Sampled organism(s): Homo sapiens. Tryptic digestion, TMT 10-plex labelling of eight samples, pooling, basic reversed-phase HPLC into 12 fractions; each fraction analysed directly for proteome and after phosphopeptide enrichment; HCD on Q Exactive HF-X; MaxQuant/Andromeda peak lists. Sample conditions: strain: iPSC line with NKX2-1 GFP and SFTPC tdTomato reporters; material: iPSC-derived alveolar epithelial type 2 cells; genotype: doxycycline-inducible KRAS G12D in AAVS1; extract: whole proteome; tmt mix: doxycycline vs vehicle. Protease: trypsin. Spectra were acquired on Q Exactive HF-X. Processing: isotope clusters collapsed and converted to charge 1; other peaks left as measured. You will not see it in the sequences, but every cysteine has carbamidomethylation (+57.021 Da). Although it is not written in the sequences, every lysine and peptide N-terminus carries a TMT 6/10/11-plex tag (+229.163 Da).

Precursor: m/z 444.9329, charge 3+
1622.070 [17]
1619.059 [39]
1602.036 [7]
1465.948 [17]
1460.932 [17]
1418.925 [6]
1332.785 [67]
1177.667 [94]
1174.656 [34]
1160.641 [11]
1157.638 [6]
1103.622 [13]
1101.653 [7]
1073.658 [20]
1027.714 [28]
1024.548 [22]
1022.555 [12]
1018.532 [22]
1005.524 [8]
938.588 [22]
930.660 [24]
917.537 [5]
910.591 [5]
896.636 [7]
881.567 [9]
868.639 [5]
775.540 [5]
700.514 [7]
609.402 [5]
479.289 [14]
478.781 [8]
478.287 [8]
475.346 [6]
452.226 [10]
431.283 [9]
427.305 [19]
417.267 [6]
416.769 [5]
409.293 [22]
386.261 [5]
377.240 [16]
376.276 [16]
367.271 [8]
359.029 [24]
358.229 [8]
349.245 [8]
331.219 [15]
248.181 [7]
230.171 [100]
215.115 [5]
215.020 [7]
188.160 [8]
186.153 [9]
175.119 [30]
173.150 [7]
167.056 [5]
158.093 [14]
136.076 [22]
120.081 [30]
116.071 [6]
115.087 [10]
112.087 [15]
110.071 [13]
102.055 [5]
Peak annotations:
- imm R-NH3, 112.09
- imm F, 120.08
- imm Y, 136.08
- y1-NH3, 158.09
- y1, 175.12
- y2-NH3, 215.12
- whole tag, 230.17
- a1, 349.25
- b1, 377.24
- y4, 452.23
- y6 2+, 478.78
- b3, 881.57
- a4, 910.59
- b4, 938.59
- a5, 1073.66
- b5, 1101.65
- precursor, 1332.79
Possible sequences:
1. FFKGYGR (98%)
PTMs: only the fixed ones; Intensity explained: 37%; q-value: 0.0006; Protein: Serine/arginine-rich splicing factor 5 (SRSF5, Q13243); Protein's organism: Homo sapiens; Observed mass: 1331.777 Da; Residues the ladder does not order: F2-K3